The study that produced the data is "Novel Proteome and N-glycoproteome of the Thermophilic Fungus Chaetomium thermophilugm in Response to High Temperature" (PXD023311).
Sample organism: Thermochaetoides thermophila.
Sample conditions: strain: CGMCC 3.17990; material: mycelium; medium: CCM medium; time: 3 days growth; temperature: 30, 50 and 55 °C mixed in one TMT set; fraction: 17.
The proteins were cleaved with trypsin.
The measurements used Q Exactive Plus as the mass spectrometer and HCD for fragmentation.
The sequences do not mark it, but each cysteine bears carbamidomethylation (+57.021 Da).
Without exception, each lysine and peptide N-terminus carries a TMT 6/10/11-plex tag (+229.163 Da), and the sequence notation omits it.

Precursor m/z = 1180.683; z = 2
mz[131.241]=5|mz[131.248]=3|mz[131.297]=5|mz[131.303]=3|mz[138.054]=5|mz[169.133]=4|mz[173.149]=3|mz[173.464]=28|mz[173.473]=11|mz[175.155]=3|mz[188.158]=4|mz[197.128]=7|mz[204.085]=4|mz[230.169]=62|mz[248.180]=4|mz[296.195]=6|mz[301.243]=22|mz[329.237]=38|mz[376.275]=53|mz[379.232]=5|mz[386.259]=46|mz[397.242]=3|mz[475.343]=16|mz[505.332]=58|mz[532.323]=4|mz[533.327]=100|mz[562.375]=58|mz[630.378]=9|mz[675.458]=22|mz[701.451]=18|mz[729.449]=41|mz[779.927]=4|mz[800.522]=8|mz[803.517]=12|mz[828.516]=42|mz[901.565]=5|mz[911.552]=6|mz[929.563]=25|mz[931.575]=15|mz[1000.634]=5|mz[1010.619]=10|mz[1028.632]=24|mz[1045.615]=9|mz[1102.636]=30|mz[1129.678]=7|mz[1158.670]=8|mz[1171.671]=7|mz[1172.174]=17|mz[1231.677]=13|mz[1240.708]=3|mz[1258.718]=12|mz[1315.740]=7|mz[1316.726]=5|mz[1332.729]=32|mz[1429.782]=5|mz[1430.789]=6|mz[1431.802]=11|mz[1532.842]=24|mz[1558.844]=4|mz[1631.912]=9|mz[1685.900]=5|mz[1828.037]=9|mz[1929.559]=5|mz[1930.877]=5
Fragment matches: 376.275 y1; 475.343 y2; 562.375 y3; 675.458 y4; 803.517 y5; 931.575 y6; 1045.615 y7; 1102.636 y8; 1231.677 y9; 1332.729 y10; 1431.802 y11; 1532.842 y12; 1631.912 y13; 1828.037 y15; 329.237 b1; 386.259 b2; 533.327 b3; 630.378 b4; 729.449 b5; 828.516 b6; 929.563 b7; 1028.632 b8; 1129.678 b9; 1258.718 b10; 1315.740 b11; 1429.782 b12; 1685.900 b14; 911.552 b7-H2O; 1010.619 b8-H2O; 1240.708 b10-H2O; 301.243 a1; 505.332 a3; 701.451 a5; 800.522 a6; 901.565 a7; 1000.634 a8; 1171.671 parent-H2O²⁺; 1172.174 parent-NH3²⁺; 169.133 int. PV-CO; 197.128 int. PV; 296.195 int. PVV; 397.242 int. PVVT; 230.169 whole tag; 1430.789 b12 M+1
Proposed peptide: VGFPVVTVTEGNQQISVK
How sure: confident, 99%
Competing matches: -
Calculated monoisotopic mass: 2359.3517 Da; Cleavages seen: 17 of 17; Species: Chaetomium thermophilum; Precursor neutral mass: 2359.351 Da; Order not fixed by the main ion series: none